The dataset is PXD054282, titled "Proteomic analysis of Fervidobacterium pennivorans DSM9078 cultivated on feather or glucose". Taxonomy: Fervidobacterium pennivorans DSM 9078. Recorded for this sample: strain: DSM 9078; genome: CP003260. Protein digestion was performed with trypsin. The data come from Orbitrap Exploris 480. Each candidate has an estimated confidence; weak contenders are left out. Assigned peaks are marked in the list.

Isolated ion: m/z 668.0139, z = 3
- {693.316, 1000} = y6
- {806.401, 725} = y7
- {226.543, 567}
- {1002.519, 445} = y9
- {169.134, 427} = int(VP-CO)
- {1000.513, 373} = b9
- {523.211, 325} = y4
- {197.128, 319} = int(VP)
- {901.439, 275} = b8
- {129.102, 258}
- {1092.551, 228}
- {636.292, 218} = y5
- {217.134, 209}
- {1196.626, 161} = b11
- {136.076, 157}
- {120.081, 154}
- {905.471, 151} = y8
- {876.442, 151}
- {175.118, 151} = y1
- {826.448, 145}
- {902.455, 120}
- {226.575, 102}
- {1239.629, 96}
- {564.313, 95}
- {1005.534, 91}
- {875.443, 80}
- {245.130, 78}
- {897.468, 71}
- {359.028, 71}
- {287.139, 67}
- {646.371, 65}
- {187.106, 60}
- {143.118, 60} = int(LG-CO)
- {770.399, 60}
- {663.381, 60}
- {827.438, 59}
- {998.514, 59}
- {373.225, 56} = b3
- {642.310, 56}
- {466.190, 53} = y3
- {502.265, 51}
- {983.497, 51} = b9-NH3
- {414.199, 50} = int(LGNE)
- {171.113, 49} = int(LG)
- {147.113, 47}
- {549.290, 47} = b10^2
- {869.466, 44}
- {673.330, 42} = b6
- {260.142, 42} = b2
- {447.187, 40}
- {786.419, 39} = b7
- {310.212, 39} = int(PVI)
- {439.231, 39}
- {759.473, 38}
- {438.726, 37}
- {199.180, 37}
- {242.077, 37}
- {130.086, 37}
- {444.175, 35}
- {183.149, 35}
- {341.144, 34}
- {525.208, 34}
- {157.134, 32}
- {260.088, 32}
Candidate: MKLGNELDVPVIGLGC(cam)MR
Reliability: secure
PTMs: carbamidomethylation on C16
Molecular formula: C85H148N24O25S3
Calculated mass: 2001.0210 Da
Bond coverage: 13 of 17
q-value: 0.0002
Protein's organism: Fervidobacterium pennivorans
Neutral mass: 2001.020 Da